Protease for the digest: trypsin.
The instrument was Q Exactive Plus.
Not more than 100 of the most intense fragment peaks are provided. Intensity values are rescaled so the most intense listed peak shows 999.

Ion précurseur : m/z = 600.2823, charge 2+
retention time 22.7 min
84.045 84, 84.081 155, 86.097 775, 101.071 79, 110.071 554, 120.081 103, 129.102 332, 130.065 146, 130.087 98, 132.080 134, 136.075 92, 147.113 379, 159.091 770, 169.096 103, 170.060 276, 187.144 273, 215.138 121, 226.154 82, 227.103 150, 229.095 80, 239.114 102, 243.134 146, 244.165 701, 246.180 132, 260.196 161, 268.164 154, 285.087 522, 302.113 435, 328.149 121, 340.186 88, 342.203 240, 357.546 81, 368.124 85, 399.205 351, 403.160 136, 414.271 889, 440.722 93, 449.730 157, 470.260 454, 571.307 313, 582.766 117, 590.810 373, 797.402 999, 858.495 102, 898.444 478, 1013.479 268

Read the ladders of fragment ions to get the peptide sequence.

The precursor's neutral mass is 1198.550 Da, given m/z 600.2823 and charge 2+.

Stepping through the y ions from the C-terminus, beginning from water plus a proton (19.018):
y1 147.113: +128.095 = K
y2 244.165: +97.052 = P
y4 470.260: +226.095 = a gap (could be E + P, in either order)
y5 571.307: +101.047 = T
y7 797.402: +226.095 = a gap (could be E + P, in either order)
y8 898.444: +101.042 = T
y9 1013.479: +115.035 = D
From the last y ion up to MH+: 186.08 = W

b ions, from the N-terminus, starting at a proton (1.007):
b2 302.113: +301.106 = a gap (could be D + W, in either order)
b3 403.160: +101.047 = T

Combined: WDT[226.095 Da]T[226.095 Da]PK. These steps give only the mass of each gap.

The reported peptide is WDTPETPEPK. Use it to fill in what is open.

Gap 226.095 -> PE (226.095)
Gap 226.095 -> PE (226.095)
The whole peptide comes to 1198.551 Da, against 1198.550 measured.

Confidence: 99%
What each peak is: 84.045 = imm(E-H2O) | 84.081 = imm(K-NH3) | 129.102 = y1-H2O | 130.087 = y1-NH3 | 147.113 = y1 | 159.091 = imm(W) | 226.154 = y2-H2O | 227.103 = int. PE | 244.165 = y2 | 302.113 = b2 | 328.149 = int. TPE | 399.205 = y7^2+ | 403.160 = b3 | 440.722 = y8-H2O^2+ | 449.730 = y8^2+ | 470.260 = y4 | 571.307 = y5 | 797.402 = y7 | 898.444 = y8 | 1013.479 = y9